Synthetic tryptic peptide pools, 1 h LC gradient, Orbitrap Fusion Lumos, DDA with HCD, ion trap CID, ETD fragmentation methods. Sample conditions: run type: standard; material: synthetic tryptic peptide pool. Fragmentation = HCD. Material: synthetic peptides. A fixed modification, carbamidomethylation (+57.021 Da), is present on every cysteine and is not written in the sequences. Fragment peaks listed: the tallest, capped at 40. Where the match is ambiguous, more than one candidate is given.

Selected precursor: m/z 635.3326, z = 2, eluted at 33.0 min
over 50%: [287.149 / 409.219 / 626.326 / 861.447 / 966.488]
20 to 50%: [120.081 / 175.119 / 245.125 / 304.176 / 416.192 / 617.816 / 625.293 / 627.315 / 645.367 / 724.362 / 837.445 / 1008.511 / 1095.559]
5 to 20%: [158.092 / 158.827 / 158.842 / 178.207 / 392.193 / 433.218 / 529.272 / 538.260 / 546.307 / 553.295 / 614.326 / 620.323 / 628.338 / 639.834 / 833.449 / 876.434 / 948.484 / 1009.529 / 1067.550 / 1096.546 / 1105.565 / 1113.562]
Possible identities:
1. FRELVSEFSR - 99%
Chemical formula: C57H88N16O17 | Precursor mass error: -0.5 ppm | Cleavages seen: 8 of 9 | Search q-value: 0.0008
Assigned peaks: [(120.08, "immonium F"), (158.09, "y1-NH3"), (175.12, "y1"), (245.13, "y2-NH3"), (287.15, "b2-NH3"), (304.18, "b2"), (392.19, "y3-NH3"), (409.22, "y3"), (416.19, "b3-NH3"), (433.22, "b3"), (529.27, "b4-NH3"), (538.26, "y4"), (546.31, "b4"), (625.29, "y5"), (626.33, "prec-H2O²⁺"), (628.34, "b5-NH3"), (645.37, "b5"), (724.36, "y6"), (833.45, "a7"), (837.45, "y7"), (861.45, "b7"), (948.48, "y8-H2O"), (966.49, "y8"), (1008.51, "b8"), (1009.53, "b8 isotope"), (1105.57, "y9-NH3")]